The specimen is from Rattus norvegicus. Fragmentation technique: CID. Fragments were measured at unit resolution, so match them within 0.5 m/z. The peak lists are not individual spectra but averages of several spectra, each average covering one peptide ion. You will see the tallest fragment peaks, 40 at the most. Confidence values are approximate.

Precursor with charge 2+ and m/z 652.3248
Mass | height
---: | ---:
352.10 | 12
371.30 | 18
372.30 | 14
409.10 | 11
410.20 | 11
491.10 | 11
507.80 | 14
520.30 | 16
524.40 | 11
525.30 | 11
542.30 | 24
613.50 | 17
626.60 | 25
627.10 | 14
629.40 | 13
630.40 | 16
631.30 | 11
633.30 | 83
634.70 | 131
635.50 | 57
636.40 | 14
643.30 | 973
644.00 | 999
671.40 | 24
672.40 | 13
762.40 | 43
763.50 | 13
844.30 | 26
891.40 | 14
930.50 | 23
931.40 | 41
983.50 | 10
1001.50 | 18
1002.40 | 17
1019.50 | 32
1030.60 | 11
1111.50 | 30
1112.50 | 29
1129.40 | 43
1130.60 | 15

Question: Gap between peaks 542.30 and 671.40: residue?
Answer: Difference 129.10, in line with glutamate (E) (residue mass 129.04).

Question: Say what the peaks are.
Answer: 520.30 -> y4, 633.30 -> y5 +L, 762.40 -> y6 +E, 1019.50 -> y8 +QE, 542.30 -> b4, 671.40 -> b5 +E, 1129.40 -> b9, 1111.50 -> b9-H2O, 643.30 -> p-H2O++, 672.40 -> b5 M+1, 763.50 -> y6 M+1, 1130.60 -> b9 M+1

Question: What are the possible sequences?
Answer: QRQEELCLER
Posterior probability: 99%

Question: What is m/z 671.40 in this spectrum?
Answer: The annotation at m/z 671.40 is b5, which stands for the first 5 residues (QRQEE), charge 1+.

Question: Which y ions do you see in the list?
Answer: y4, y5, y6 and y8.

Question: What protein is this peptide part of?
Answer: Retinol-binding protein 4 (Rbp4, P04916), residues 172 to 181.

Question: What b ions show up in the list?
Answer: b4, b5 and b9.